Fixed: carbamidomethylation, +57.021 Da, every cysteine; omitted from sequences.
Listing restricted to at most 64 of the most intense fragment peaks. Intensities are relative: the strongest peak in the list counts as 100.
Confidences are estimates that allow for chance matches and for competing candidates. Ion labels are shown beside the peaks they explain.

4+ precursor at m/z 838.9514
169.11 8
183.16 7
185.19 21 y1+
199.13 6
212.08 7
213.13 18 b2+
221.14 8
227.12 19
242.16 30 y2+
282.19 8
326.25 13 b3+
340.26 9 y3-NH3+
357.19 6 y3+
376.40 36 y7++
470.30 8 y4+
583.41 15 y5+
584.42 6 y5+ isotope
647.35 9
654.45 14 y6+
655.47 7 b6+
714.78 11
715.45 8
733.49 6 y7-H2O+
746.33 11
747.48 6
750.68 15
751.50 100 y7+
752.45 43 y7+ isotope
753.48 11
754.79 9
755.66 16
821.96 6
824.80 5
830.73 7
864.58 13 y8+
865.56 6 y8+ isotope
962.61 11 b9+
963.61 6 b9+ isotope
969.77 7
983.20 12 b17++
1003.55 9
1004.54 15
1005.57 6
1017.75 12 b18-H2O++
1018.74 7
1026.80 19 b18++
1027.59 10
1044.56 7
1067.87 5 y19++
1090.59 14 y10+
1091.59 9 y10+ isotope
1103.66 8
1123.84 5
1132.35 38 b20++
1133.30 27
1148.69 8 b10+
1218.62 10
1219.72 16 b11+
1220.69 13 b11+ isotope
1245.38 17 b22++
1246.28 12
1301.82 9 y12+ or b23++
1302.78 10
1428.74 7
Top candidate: VLLSLEHGLWAPNLHFHSPNPEIPALLDGR[+10.0083]
How sure: very high
Runners-up: none
Mods: a heavy SILAC label on R30 | Calculated monoisotopic mass: 3351.7756 Da | Precursor mass error: +0.3 ppm | Share of listed intensity explained: 63% | Bond coverage: 17 of 29 | Observed mass: 3351.776 Da

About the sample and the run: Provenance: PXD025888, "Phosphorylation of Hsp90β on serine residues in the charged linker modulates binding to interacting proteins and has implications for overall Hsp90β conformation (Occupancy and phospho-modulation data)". Organism(s): Homo sapiens. Measured on Orbitrap Fusion. MS2 resolution: low (0.5 m/z tolerance).